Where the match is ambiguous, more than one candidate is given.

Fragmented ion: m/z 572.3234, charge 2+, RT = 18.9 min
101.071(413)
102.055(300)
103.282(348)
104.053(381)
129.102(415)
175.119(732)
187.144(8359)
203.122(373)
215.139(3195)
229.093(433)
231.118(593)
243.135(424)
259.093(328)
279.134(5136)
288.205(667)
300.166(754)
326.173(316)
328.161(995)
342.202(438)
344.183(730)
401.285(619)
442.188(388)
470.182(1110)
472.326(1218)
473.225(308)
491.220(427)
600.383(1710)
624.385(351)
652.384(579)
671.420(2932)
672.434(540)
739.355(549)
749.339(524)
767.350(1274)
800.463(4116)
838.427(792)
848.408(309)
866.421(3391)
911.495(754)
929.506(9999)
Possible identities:
1. TLEEAQAIIR	firm, 99%
Mods: none
Monoisotopic mass: 1142.6295 Da
Cleavages seen: 8 of 9
Neutral mass: 1142.632 Da
Ion assignments:
101.071  imm. Q
102.055  imm. E
175.119  y1
187.144  a2
215.139  b2
243.135  LE internal
259.093  EE internal
288.205  y2
326.173  b3-H2O
344.183  b3
401.285  y3
472.326  y4
473.225  b4
600.383  y5
671.420  y6
800.463  y7
838.427  b8-H2O
911.495  y8-H2O
929.506  y8

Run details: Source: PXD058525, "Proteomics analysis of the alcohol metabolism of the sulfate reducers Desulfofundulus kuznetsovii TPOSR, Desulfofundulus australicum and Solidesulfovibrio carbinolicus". Recorded for this sample: organism: Desulfofundulus kuznetsovii; strain: TPOSR; material: cells; genotype: wild type; treatment: electron donor: lactate (control); dose: 20 mM; time: mid-exponential phase; setting: 55 °C. Protease: trypsin. The measurements used Orbitrap Exploris 480 as the mass spectrometer and HCD for fragmentation.